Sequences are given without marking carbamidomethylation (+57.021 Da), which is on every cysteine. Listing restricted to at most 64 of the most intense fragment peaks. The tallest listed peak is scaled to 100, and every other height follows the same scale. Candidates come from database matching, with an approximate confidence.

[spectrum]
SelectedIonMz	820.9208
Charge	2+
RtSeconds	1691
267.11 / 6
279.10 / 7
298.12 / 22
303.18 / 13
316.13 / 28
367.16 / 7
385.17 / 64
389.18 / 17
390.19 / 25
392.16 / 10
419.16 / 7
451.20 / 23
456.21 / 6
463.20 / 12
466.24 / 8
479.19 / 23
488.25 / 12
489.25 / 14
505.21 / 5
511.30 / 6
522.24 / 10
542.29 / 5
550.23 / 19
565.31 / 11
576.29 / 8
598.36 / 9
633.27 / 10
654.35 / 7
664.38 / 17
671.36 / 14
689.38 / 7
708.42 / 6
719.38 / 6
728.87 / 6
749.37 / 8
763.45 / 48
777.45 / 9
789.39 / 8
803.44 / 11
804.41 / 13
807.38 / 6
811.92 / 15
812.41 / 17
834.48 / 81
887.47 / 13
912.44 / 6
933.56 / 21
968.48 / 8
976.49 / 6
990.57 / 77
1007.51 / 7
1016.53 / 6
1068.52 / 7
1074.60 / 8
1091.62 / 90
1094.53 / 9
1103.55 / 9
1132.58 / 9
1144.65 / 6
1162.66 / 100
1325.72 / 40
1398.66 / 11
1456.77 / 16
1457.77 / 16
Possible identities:
#1 SPMYATGVGLVVYGAR	fairly high
Modified residues: none
Calculated mass: 1639.8392 Da
Error: -7.4 ppm
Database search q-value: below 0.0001
From protein: Cell division protein FtsA (ftsA, A0AAE6G4H3)
Position in protein: 365-380
Precursor neutral mass: 1639.827 Da
Order taken from the database: S1-P2, G9-L10, G14-R16
Peak annotations:
b3-H2O	298.12
y3	303.18
b3	316.13
int PMY	392.16
a4	451.20
int PMYA	463.20
y4	466.24
b4	479.19
a5	522.24
b5	550.23
y5	565.31
b6-H2O	633.27
y6	664.38
b8	807.38
precursor-H2O++	811.92
precursor-NH3++	812.41
y8	834.48
y9	933.56
y10	990.57
y11-NH3	1074.60
y11	1091.62
y12-H2O	1144.65
y12	1162.66
y13	1325.72
y14	1456.77
y14 iso1	1457.77

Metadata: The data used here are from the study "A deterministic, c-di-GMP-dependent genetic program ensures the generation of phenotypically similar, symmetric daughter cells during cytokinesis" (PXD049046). Organism(s): Myxococcus xanthus. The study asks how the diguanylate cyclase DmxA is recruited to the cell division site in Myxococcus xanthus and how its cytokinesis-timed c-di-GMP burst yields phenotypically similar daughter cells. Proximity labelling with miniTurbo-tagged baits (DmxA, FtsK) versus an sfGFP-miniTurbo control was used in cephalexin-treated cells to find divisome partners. Recorded for this sample: material: cells; treatment: biotin 100 µM and cephalexin 35 µg/ml; time: 4 h; medium: 1% CTT liquid medium; extract: streptavidin enrichment of biotinylated proteins, on-bead tryptic digest. The proteins were cleaved with trypsin. Mass spectrometer Orbitrap Exploris 480, fragmentation HCD.